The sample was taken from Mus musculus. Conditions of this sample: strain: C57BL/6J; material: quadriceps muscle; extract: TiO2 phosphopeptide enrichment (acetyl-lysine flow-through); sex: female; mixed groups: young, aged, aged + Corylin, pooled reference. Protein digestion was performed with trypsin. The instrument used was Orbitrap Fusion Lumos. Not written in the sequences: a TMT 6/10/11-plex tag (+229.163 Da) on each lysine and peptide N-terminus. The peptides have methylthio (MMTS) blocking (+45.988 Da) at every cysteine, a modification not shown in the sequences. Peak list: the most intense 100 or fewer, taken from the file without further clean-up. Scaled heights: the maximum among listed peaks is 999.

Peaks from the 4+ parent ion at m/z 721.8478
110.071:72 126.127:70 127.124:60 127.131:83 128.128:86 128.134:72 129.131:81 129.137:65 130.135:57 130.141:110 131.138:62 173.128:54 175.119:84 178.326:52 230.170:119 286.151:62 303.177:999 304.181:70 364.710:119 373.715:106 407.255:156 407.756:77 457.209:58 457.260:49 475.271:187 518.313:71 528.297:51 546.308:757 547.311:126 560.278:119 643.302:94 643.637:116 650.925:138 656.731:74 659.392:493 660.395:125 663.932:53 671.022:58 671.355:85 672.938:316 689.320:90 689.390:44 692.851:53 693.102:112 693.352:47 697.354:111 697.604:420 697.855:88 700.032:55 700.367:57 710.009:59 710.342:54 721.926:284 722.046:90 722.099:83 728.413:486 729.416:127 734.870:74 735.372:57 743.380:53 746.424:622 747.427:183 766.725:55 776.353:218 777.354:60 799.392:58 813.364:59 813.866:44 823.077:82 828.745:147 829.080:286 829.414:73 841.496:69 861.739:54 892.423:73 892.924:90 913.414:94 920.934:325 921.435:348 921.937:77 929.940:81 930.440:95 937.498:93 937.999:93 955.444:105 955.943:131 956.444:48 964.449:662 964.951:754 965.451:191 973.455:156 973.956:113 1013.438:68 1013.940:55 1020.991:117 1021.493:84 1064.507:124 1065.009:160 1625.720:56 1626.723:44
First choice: SASALSISGGEEKS(ph)EHSEAADQR
Confidence: 0.99
Precursor mass error: -1.1 ppm
Matched intensity: 67%
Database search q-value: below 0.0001
Measured neutral mass: 2883.362 Da
Assignments: 110.071 [immonium H] | 126.127 [tag reporter] | 127.124 [tag reporter] | 127.131 [tag reporter] | 128.128 [tag reporter] | 128.134 [tag reporter] | 129.131 [tag reporter] | 129.137 [tag reporter] | 130.135 [tag reporter] | 130.141 [tag reporter] | 131.138 [tag reporter] | 175.119 [y1] | 230.170 [cleaved tag] | 286.151 [y2-NH3] | 303.177 [y2] | 304.181 [y2 M+1] | 457.209 [y8++] | 457.260 [b3-H2O] | 475.271 [b3] | 518.313 [a4] | 528.297 [b4-H2O] | 546.308 [b4] | 547.311 [b4 M+1] | 560.278 [y5] | 659.392 [b5] | 660.395 [b5 M+1] | 689.320 [y6] | 697.354 [parent-H3PO4++++] | 728.413 [b6-H2O] | 729.416 [b6-H2O M+1] | 734.870 [y11-H3PO4++] | 735.372 [y11-H3PO4++ M+1] | 746.424 [b6] | 747.427 [b6 M+1] | 776.353 [y7] | 777.354 [y7 M+1] | 841.496 [b7-H2O] | 892.423 [y14-H3PO4++] | 892.924 [y14-H3PO4++ M+1] | 913.414 [y8] | 920.934 [y15-H3PO4++] | 921.435 [y15-H3PO4++ M+1] | 921.937 [y15-H3PO4++ M+2] | 937.498 [b15-H3PO4++] | 937.999 [b15-H3PO4++ M+1] | 964.449 [y16-H3PO4++] | 964.951 [y16-H3PO4++ M+1] | 965.451 [y16-H3PO4++ M+2] | 1013.438 [y16++] | 1013.940 [y16++ M+1] | 1020.991 [y17-H3PO4++] | 1021.493 [y17-H3PO4++ M+1] | 1064.507 [y18-H3PO4++] | 1065.009 [y18-H3PO4++ M+1]